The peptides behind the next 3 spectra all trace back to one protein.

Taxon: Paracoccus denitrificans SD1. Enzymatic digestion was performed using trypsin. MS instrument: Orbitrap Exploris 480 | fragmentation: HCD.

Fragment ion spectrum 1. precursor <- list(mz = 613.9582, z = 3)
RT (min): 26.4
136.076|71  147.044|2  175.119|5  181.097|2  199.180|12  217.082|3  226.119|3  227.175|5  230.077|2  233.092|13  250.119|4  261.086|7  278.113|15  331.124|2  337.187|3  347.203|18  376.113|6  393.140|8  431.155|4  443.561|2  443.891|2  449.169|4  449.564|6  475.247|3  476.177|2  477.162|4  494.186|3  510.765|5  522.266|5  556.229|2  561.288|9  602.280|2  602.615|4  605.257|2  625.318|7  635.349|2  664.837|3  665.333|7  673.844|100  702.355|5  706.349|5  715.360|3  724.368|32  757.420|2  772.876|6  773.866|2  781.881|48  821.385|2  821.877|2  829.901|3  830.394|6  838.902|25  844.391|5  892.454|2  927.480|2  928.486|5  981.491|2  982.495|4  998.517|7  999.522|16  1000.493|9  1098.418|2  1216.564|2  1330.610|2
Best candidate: YNDTPQTASRPFDATR, high
Matched peaks:
y1	175.119
y3	347.203
y6	706.349
y8^2	475.247
y9^2	510.765
y10^2	561.288
y11^2	625.318
y12^2	673.844
y13^2	724.368
y14^2	781.881
y15^2	838.902
b2	278.113
b3	393.140
b4	494.186
y12-18^2	664.837
y12-17^2	665.333
y13-18^2	715.360
y14-18^2	772.876
y15-18^2	829.901
y15-17^2	830.394
b2-17	261.086
b3-17	376.113
b4-18	476.177
b4-17	477.162
a2	250.119
DT internal	217.082
PQ internal	226.119
ND internal	230.077
NDT internal	331.124
imm. Y	136.076

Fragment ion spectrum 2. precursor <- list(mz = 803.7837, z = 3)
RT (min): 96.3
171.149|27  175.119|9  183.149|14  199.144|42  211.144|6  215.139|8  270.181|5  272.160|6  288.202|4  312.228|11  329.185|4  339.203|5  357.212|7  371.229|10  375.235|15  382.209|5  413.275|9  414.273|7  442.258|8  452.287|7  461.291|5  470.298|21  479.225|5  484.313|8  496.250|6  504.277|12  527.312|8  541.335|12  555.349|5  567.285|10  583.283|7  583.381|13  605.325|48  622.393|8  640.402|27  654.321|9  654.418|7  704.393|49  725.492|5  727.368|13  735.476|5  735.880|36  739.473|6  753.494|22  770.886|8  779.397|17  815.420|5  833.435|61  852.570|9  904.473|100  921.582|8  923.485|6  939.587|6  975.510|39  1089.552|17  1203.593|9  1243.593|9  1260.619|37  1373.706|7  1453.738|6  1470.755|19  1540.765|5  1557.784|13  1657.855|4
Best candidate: VVITGLGIVSPIGNNAAEVTESLR, high
Matched peaks:
y1	175.119
y2	288.202
y3	375.235
y4	504.277
y5	605.325
y6	704.393
y7	833.435
y8	904.473
y9	975.510
y10	1089.552
y11	1203.593
y12	1260.619
y13	1373.706
y14	1470.755
y14^2	735.880
y15	1557.784
y15^2	779.397
b2	199.144
b3	312.228
b4	413.275
b5	470.298
b6	583.381
b7	640.402
b10	939.587
y7-18	815.420
y12-17	1243.593
y14-17	1453.738
y14-17^2	727.368
y15-17	1540.765
y15-17^2	770.886
b5-18	452.287
b7-18	622.393
b8-18	735.476
b10-18	921.582
a2	171.149
PI-28 internal	183.149
PI internal	211.144
IT internal	215.139
GIV internal	270.181
ITG internal	272.160
GIVS internal	357.212
VITG internal	371.229
PIGN internal	382.209
PIGNN internal	496.250
PIGNNA internal	567.285

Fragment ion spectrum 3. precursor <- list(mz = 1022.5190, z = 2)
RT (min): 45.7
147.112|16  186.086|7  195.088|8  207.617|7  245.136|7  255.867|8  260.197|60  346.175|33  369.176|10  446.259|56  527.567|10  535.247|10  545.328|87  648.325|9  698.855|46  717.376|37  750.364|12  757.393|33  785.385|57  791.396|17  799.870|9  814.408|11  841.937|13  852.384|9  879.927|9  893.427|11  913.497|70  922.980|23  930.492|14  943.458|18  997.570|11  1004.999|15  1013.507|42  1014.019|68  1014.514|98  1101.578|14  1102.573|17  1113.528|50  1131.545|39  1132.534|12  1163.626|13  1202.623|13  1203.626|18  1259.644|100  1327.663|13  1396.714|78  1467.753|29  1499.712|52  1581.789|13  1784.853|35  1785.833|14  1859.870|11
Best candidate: ISYVNAHGTSTPVGDVGEIK, high
Matched peaks:
y1	147.112
y2	260.197
y4	446.259
y5	545.328
y7	717.376
y9	913.497
y11	1101.578
y12	1202.623
y13	1259.644
y14	1396.714
y14^2	698.855
y15	1467.753
y16	1581.789
y16^2	791.396
b6	648.325
b7	785.385
b9	943.458
b11	1131.545
b13	1327.663
b15	1499.712
b15^2	750.364
b18	1784.853
b3-18	346.175
b11-18	1113.528
a7	757.393
prec-18^2	1013.507
NA internal	186.086
HG internal	195.088
PVGD internal	369.176
y11 13C	1102.573
y12 13C	1203.626

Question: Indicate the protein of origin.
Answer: 3-oxoacyl-[acyl-carrier-protein] synthase 1 (Pden_1650, A1B2K3).

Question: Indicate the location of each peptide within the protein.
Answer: VVITGLGIVSPIGNNAAEVTESLR (4-27), YNDTPQTASRPFDATR (210-225), ISYVNAHGTSTPVGDVGEIK (293-312).

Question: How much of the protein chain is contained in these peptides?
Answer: The coverage comes to 60 of 409 residues, or 15%.